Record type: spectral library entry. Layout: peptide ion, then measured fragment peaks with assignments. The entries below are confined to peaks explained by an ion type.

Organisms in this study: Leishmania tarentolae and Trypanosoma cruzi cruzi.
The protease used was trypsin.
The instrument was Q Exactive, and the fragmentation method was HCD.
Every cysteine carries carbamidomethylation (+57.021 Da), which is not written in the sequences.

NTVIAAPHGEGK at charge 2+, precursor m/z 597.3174
{84.045, 2%} immonium E-H2O | {84.082, 3%} immonium K-NH3 | {86.097, 21%} immonium L/I
{87.056, 6%} a1+ | {110.072, 2%} immonium H | {129.102, 4%} y1-H2O+
{130.087, 2%} y1-NH3+ | {143.082, 17%} int(AA) | {147.113, 2%} y1+
{173.129, 8%} int(TV-CO) | {185.128, 4%} int(IA) | {185.165, 20%} int(VI-CO)
{188.103, 55%} a2+ | {198.087, 46%} b2-H2O+ | {201.124, 8%} int(TV)
{204.135, 10%} y2+ | {207.124, 4%} int(PH-CO) | {213.160, 10%} int(VI)
{216.098, 99%} b2+ | {235.119, 5%} int(PH) | {284.197, 4%} int(VIA)
{287.172, 18%} a3+ | {292.141, 2%} int(PHG) | {297.156, 63%} b3-H2O+
{298.139, 5%} b3-NH3+ | {315.166, 58%} b3+ | {333.175, 3%} y3+
{377.193, 3%} int(AAPH) | {390.199, 19%} y4+ | {410.240, 2%} b4-H2O+
{411.223, 2%} b4-NH3+ | {421.182, 7%} int(PHGE) | {428.251, 10%} b4+
{481.277, 3%} b5-H2O+ | {509.243, 3%} y5-H2O+ | {527.256, 14%} y5+
{553.296, 2%} b6-NH3+ | {606.300, 13%} y6-H2O+ | {624.311, 79%} y6+
{695.348, 35%} y7+ | {748.375, 4%} y8-H2O+ | {766.385, 89%} y8+
{861.452, 5%} b9+ | {879.469, 100%} y9+ | {978.536, 32%} y10+
{990.493, 2%} b10+
Chance of being right: 0.99

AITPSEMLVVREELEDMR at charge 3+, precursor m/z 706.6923
{157.098, 8%} int(PS-CO) | {157.134, 77%} a2+ | {158.092, 2%} y1-NH3+
{167.081, 4%} int(PS-H2O) | {171.113, 8%} int(TP-CO) | {175.119, 10%} y1+
{181.097, 4%} int(TP-H2O) | {185.093, 9%} int(PS) | {185.129, 55%} b2+
{187.144, 3%} int(IT-CO) | {199.108, 6%} int(TP) | {213.160, 2%} int(LV)
{215.139, 5%} int(IT) | {217.083, 2%} int(SE) | {268.168, 1%} b3-H2O+
{286.177, 15%} b3+ | {289.134, 2%} y2-NH3+ | {306.160, 100%} y2+
{314.134, 4%} int(PSE) | {348.123, 2%} int(SEM) | {415.184, 2%} int(TPSE)
{421.186, 4%} y3+ | {445.174, 3%} int(PSEM) | {539.249, 2%} y8++
{550.231, 1%} y4+ | {558.260, 2%} int(PSEML) | {588.790, 3%} y9++
{611.635, 9%} y15+++ | {638.325, 4%} y10++ | {645.314, 3%} y16+++
{645.651, 4%} y16+++ isotope | {663.312, 4%} y5+ | {694.861, 6%} y11++
{760.386, 10%} y12++ | {824.908, 8%} y13++ | {859.413, 1%} y14-H2O++
{868.424, 26%} y14++ | {916.949, 48%} y15++ | {958.954, 1%} y16-NH3++
{967.474, 18%} y16++ | {1159.547, 2%} y9-NH3+ | {1258.625, 2%} y10-NH3+
Chance of being right: 0.99

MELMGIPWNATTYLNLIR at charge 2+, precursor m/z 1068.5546
{159.092, 2%} immonium W | {175.119, 5%} y1+ | {189.069, 2%} int(MG)
{217.137, 2%} int(LM-CO) | {233.094, 2%} a2+ | {243.134, 2%} int(EL)
{245.132, 2%} int(LM) | {256.144, 4%} int(PW-CO) | {261.090, 15%} b2+
{284.140, 4%} int(PW) | {302.153, 9%} int(LMG) | {346.179, 1%} a3+
{356.163, 3%} b3-H2O+ | {374.175, 17%} b3+ | {398.182, 3%} int(PWN)
{415.239, 2%} int(LMGI) | {431.195, 10%} int(ELMG) | {515.331, 2%} y4+
{534.239, 4%} a5+ | {562.237, 8%} b5+ | {628.409, 2%} y5+
{647.325, 7%} a6+ | {675.326, 3%} b6+ | {892.511, 3%} y7+
{993.586, 4%} y8+ | {1064.616, 4%} y9+ | {1178.653, 7%} y10+
{1364.750, 4%} y11+ | {1444.769, 4%} y12-NH3+ | {1461.786, 100%} y12+
{1574.854, 2%} y13+ | {1631.896, 6%} y14+
Chance of being right: 0.99